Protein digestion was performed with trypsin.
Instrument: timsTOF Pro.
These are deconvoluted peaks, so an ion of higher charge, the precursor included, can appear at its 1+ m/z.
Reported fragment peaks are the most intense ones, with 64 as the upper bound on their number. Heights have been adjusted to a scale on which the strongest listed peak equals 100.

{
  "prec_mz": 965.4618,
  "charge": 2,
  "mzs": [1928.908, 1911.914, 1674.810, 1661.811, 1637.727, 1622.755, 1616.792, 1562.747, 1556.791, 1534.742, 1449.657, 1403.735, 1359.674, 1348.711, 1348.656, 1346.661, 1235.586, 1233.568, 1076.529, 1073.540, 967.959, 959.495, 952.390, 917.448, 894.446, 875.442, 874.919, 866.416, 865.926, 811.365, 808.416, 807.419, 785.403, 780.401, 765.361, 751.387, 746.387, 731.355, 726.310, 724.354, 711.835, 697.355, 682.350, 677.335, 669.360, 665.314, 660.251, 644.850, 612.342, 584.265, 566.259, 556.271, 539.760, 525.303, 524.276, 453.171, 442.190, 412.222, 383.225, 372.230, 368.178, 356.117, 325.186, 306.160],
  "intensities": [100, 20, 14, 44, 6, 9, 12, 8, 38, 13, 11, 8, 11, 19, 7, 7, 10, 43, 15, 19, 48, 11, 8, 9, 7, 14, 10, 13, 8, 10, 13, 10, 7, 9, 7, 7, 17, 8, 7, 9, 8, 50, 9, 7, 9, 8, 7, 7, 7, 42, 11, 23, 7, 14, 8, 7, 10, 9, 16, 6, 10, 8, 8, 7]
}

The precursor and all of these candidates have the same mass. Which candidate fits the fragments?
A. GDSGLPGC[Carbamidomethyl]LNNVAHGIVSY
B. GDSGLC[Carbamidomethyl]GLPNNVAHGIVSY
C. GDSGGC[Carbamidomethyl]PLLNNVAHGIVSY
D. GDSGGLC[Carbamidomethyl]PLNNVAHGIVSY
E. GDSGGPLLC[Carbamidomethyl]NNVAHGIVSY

Select E (GDSGGPLLC[Carbamidomethyl]NNVAHGIVSY).

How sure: 99%
Fragment assignments: internal GGPL = 325.186 | b5-H2O = 356.117 | y3 = 368.178 | b6-H2O = 453.171 | a7 = 556.271 | b7-H2O = 566.259 | b7 = 584.265 | y12-NH3++ = 665.314 | a8 = 669.360 | b8 = 697.355 | y7 = 746.387 | y15++ = 807.419 | b18-H2O++ = 865.926 | b18-NH3++ = 866.416 | b18++ = 874.919 | y9 = 959.495 | y10 = 1073.540 | y11 = 1233.568 | y12 = 1346.661 | b15 = 1449.657 | a16 = 1534.742 | y14 = 1556.791 | b16 = 1562.747 | b17 = 1661.811